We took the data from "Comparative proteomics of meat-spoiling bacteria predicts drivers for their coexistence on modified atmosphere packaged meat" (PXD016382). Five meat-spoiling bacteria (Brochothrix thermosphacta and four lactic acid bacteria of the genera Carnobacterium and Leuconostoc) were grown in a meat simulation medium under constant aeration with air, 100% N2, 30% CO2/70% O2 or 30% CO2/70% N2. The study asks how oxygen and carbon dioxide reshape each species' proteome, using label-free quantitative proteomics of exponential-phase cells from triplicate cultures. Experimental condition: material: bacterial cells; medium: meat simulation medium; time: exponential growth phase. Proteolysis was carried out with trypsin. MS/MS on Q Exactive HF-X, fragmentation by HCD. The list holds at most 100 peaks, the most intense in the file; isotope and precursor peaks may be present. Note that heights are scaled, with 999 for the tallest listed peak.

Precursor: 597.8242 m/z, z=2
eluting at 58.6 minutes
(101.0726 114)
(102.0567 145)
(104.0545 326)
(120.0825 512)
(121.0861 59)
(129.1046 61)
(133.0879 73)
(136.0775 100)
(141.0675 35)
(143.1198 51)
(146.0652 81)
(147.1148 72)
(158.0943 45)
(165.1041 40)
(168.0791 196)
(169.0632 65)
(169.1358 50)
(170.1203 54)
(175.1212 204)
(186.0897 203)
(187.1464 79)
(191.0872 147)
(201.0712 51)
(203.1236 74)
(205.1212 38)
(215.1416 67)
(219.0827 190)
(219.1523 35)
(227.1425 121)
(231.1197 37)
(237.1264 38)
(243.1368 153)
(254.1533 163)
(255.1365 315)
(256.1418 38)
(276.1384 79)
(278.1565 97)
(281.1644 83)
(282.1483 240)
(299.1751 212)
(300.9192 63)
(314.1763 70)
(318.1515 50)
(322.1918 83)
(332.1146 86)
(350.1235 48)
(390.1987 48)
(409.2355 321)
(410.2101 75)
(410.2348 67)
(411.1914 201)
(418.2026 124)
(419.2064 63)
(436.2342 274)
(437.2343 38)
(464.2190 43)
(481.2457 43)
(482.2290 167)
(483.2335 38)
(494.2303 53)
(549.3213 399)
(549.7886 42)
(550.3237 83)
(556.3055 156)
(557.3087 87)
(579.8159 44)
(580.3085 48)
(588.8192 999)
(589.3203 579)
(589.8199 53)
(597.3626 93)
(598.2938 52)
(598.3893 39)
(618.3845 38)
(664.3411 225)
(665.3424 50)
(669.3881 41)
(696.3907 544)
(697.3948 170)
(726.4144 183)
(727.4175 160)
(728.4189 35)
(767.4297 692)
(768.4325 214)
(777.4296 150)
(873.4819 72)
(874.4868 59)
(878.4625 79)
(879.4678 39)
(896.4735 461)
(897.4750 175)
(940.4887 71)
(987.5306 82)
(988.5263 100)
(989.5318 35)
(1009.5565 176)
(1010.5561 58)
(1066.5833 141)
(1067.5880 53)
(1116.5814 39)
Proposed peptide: QGLEAFLNFR (99%)
Modifications: none
Elemental formula: C55H83N15O15
Error: +12.2 ppm
Share of listed intensity explained: 61%
Cleavages seen: 9 of 9
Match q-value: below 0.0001
Measured neutral mass: 1193.634 Da
Identified fragments:
mz,ion
101.0726,a1
102.0567,immonium E
120.0825,immonium F
121.0861,immonium F M+1
158.0943,a2
168.0791,b2-H2O
169.0632,b2-NH3
175.1212,y1
186.0897,b2
215.1416,int LE-CO
243.1368,int LE
281.1644,b3-H2O
282.1483,b3-NH3
299.1751,b3
314.1763,int LEA
322.1918,y2
410.2101,b4-H2O
411.1914,b4-NH3
436.2342,y3
437.2343,y3 M+1
481.2457,b5-H2O
482.2290,b5-NH3
483.2335,b5-NH3 M+1
549.3213,y4
550.3237,y4 M+1
588.8192,p-H2O++
589.3203,p-H2O++ M+1
589.8199,p-H2O++ M+2
696.3907,y5
697.3948,y5 M+1
767.4297,y6
768.4325,y6 M+1
878.4625,y7-H2O
879.4678,y7-H2O M+1
896.4735,y7
897.4750,y7 M+1
1009.5565,y8
1010.5561,y8 M+1
1066.5833,y9
1067.5880,y9 M+1